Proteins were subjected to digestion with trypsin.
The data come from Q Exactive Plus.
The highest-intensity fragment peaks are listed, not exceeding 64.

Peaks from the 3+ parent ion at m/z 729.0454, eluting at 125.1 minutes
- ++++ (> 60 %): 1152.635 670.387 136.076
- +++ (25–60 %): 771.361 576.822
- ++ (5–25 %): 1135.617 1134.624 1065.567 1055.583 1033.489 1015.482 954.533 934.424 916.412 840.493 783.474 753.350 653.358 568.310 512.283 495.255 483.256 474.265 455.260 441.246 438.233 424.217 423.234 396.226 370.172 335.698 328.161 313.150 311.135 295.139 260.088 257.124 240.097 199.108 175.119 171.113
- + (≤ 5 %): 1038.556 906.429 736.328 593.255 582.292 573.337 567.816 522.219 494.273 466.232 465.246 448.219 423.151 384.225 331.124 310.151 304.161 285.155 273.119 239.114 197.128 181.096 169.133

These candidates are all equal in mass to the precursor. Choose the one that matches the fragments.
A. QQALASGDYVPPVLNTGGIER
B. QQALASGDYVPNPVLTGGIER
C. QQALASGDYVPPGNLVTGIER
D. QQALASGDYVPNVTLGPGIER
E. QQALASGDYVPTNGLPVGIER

E (QQALASGDYVPTNGLPVGIER). Counting the matched b and y ions gives 13 for A, 13 for B, 13 for C, 13 for D and 19 for E.

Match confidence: very high, 99%
Peak identities: 136.08 (immonium Y), 169.13 (int(VP-CO)), 171.11 (int(GL)), 175.12 (y1), 181.10 (int(PT-H2O)), 197.13 (int(VP)), 199.11 (int(PT)), 239.11 (b2-H2O), 240.10 (b2-NH3), 257.12 (b2), 260.09 (int(SGD)), 273.12 (int(TNG)), 285.16 (int(NGL)), 295.14 (int(PTN-H2O)), 304.16 (y2), 310.15 (b3-H2O), 311.14 (b3-NH3), 313.15 (int(PTN)), 328.16 (b3), 331.12 (int(ASGD)), 335.70 (y6^2), 370.17 (int(PTNG)), 384.23 (int(QALA)), 423.15 (int(SGDY)), 423.23 (b4-H2O), 424.22 (b4-NH3), 441.25 (b4), 474.27 (y4), 483.26 (int(PTNGL)), 494.27 (b5-H2O), 495.26 (b5-NH3), 512.28 (b5), 567.82 (y11-H2O^2), 568.31 (y11-NH3^2), 573.34 (y5), 576.82 (y11^2), 582.29 (b6-NH3), 653.36 (y6-NH3), 670.39 (y6), 753.35 (b8-H2O), 771.36 (b8), 783.47 (y7), 840.49 (y8), 906.43 (a9), 916.41 (b9-H2O), 934.42 (b9), 954.53 (y9), 1015.48 (b10-H2O), 1033.49 (b10), 1038.56 (y10-NH3), 1055.58 (y10), 1134.62 (y11-H2O), 1135.62 (y11-NH3), 1152.64 (y11)